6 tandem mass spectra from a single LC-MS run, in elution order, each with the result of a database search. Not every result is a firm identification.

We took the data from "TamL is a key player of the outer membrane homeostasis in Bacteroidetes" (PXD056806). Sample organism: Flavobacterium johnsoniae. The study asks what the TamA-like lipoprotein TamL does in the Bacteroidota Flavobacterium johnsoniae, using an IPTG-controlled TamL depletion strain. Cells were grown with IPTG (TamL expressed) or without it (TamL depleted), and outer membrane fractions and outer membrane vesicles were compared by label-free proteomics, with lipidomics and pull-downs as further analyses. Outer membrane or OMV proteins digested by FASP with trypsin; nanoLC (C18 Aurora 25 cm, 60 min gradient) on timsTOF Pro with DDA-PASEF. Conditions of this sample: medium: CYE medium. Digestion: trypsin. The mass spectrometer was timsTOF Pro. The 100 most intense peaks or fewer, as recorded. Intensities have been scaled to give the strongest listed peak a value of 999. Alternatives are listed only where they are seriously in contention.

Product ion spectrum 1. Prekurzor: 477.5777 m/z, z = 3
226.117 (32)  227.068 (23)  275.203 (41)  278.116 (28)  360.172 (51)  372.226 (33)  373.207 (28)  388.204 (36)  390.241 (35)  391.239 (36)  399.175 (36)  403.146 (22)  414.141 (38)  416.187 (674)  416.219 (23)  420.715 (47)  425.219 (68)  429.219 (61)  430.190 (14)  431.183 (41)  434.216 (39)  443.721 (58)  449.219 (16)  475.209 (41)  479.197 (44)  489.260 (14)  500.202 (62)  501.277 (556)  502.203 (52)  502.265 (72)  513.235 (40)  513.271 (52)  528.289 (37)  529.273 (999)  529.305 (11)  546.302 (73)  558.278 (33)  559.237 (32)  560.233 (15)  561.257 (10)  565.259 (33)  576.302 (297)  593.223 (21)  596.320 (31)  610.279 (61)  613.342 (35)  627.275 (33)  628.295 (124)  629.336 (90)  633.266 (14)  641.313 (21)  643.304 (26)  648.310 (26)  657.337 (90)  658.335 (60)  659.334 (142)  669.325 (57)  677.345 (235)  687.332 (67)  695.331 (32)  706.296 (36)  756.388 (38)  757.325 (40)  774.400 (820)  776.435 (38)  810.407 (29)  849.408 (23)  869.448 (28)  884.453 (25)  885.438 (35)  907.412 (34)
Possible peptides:
1. RDSGIQPTDADKK, probability 0.99
Modifications: none
Molecular formula: C58H99N19O23
Mass error: -3.4 ppm
Intensity explained: 71%
Bond coverage: 7 of 12
Fragment matches:
y2+ +KK: 275.203
y3+ +D: 390.241
y5+ +DA: 576.302
y6+ +T: 677.345
y7+ +P: 774.400
b4+: 416.187
b5+ +I: 529.273
b6+ +Q: 657.337
y3-H2O+: 372.226
y3-NH3+: 373.207
y5-H2O+: 558.278
y6-H2O+: 659.334
y7-H2O+: 756.388
y8-H2O+: 884.453
y8-NH3+: 885.438
a5+: 501.277
a6+: 629.336
internal TDAD: 403.146
internal DADK: 430.190
internal PTDAD: 500.202
internal PTDADK: 628.295
b6+ isotope: 658.335

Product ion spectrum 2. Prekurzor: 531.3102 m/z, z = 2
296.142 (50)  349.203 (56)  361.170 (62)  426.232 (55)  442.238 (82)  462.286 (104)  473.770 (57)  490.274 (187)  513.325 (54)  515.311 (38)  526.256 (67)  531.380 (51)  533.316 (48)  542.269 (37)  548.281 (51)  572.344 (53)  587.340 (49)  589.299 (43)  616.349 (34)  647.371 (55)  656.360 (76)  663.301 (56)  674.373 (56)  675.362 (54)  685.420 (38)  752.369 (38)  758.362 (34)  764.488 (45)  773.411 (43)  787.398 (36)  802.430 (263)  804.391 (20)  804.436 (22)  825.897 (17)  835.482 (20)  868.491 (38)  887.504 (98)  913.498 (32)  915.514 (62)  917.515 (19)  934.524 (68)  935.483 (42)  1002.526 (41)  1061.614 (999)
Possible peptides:
1. RGYIPSQLK, probability 0.99
Modifications: none
Molecular formula: C48H80N14O13
Mass error: +2.7 ppm
Intensity explained: 59%
Bond coverage: 6 of 8
Fragment matches:
y5+: 572.344
y6+ +I: 685.420
b4+: 490.274
b5+ +P: 587.340
b6+ +S: 674.373
b7+ +Q: 802.430
b8+ +L: 915.514
y8-H2O+: 887.504
b6-H2O+: 656.360
a3+: 349.203
a4+: 462.286
precursor+: 1061.614

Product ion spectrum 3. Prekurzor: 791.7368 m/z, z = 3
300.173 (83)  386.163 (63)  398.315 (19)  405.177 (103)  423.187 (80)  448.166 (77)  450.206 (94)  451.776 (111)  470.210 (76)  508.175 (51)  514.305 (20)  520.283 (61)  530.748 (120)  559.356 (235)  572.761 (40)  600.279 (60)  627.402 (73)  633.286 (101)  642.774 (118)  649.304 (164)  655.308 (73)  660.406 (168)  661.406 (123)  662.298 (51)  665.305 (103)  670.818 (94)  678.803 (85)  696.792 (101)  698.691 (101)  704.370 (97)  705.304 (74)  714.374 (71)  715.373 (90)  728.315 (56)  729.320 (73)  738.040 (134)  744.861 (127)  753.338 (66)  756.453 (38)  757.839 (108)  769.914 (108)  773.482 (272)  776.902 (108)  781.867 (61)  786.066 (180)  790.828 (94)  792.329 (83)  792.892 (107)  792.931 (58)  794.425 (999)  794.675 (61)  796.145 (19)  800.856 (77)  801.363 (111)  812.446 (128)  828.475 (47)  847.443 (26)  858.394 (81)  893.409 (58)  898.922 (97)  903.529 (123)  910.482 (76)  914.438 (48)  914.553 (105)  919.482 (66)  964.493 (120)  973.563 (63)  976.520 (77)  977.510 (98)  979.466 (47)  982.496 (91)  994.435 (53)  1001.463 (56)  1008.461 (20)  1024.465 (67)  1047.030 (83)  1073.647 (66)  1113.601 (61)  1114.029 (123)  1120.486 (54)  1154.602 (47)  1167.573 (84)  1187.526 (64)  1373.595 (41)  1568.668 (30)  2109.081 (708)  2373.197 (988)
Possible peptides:
1. TYGTNNTEKYEVAELTGNKLK, probability 0.90
Modifications: none
Molecular formula: C103H165N27O37
Mass error: +1.1 ppm
Intensity explained: 37%
Bond coverage: 8 of 20
Fragment matches:
y5+: 559.356
y6+ +T: 660.406
y7+ +L: 773.482
y8++ +E: 451.776
y9+ +A: 973.563
y19+: 2109.081
b4+: 423.187
b14++: 800.856
b20++: 1114.029
y7-NH3+: 756.453
y16-NH3++: 910.482
b4-H2O+: 405.177
b11-NH3++: 642.774
b16-H2O++: 898.922
precursor-NH3+++: 786.066
precursor+: 2373.197
y6+ isotope: 661.406
b14++ isotope: 801.363

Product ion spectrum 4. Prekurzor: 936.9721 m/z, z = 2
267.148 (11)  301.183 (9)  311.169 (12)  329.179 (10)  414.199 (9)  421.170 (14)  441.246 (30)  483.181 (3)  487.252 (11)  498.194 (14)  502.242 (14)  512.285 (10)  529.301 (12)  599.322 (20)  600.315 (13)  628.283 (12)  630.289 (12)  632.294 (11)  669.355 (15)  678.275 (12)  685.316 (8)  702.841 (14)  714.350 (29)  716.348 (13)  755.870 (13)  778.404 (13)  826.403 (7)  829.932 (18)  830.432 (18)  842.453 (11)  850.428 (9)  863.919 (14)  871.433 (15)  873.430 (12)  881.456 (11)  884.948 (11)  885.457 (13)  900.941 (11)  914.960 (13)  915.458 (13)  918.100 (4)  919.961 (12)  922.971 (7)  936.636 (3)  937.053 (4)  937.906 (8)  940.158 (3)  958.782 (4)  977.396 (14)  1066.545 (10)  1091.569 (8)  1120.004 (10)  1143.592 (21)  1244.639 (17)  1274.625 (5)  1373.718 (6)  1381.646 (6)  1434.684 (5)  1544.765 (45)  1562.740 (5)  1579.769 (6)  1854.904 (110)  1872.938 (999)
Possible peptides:
1. NTIGNETSTIKDSAFFK, probability 0.80
2. NTIGNETSTIKDASFFK, probability 0.10
Another sequence also explains some of the peaks.
Fragment matches, taking the likeliest candidate:
y3+ +FFK: 441.246
y4+ +A: 512.285
y5+ +S: 599.322
y6+ +D: 714.350
y7+ +K: 842.453
y10+ +STI: 1143.592
y11+ +T: 1244.639
y12+ +E: 1373.718
y14+ +GN: 1544.765
b3+ +NTI: 329.179
b12+: 1274.625
b15+ +SAF: 1579.769
b16++ +F: 863.919
y16-NH3++: 871.433
b3-H2O+: 311.169
b15-NH3+: 1562.740
a3+: 301.183
precursor+: 1872.938

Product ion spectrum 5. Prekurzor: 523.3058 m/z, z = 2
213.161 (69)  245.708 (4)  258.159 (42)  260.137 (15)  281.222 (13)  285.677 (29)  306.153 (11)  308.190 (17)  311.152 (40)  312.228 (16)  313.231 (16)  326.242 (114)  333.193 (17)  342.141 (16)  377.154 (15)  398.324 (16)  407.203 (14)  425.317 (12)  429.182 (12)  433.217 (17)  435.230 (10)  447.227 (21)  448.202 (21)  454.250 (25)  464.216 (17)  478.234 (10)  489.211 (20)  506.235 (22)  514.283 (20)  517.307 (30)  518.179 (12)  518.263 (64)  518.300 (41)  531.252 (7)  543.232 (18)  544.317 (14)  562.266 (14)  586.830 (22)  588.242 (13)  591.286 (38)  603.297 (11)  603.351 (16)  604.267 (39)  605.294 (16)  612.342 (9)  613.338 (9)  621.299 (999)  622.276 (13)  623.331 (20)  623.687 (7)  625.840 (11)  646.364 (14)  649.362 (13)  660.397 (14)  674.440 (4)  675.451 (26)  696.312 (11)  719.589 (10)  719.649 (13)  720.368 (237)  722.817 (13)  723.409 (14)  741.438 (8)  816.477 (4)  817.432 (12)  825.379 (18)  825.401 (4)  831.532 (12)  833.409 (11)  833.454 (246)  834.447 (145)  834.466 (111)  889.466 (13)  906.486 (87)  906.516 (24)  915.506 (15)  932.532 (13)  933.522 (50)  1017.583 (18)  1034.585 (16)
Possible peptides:
1. IVIGFNVAGR, probability 0.65
Fragment matches:
y7+: 720.368
y8+ +I: 833.454
y9+ +V: 932.532
b2+ +IV: 213.161
b3+ +I: 326.242
y9-NH3+: 915.506

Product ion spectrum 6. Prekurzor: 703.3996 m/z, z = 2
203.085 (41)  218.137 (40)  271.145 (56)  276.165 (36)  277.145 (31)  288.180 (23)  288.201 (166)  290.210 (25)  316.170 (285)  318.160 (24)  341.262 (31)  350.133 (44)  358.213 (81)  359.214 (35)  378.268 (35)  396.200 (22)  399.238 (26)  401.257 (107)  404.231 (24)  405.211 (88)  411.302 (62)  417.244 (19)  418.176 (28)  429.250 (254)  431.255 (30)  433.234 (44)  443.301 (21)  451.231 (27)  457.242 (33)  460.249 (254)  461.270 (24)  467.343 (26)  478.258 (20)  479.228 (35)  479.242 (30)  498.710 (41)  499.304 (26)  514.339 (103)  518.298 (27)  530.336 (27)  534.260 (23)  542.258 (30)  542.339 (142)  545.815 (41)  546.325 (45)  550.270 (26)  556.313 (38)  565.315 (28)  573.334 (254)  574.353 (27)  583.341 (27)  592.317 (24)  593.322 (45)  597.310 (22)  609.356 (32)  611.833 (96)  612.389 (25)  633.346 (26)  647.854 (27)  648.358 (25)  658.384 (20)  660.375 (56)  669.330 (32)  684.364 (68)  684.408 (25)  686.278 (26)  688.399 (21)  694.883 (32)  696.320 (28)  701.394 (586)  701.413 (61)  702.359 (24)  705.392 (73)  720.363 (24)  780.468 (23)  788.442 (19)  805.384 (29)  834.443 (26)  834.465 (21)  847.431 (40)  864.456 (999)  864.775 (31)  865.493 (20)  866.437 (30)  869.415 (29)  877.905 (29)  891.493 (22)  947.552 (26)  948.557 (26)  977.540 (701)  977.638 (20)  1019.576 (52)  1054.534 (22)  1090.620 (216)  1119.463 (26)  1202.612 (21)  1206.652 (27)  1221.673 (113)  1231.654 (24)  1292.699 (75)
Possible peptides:
1. IAMLLYQIGDIR, probability 0.99
Modifications: none
Molecular formula: C64H108N16O17S
Mass error: +3.4 ppm
Intensity explained: 69%
Bond coverage: 10 of 11
Fragment matches:
y2+ +IR: 288.201
y4+ +GD: 460.249
y5+ +I: 573.334
y6+ +Q: 701.394
y7+ +Y: 864.456
y8+ +L: 977.540
y9+ +L: 1090.620
y9++: 545.815
y10+ +M: 1221.673
y11+ +A: 1292.699
b3+ +IAM: 316.170
b4+ +L: 429.250
b5+ +L: 542.339
b6+ +Y: 705.392
b11+: 1231.654
y5-NH3+: 556.313
y6-NH3+: 684.364
y7-NH3+: 847.431
a3+: 288.180
a4+: 401.257
a5+: 514.339
precursor-NH3++: 694.883
internal AM: 203.085
internal MLL: 358.213
internal LYQ: 405.211
internal LLYQ: 518.298
internal MLL isotope: 359.214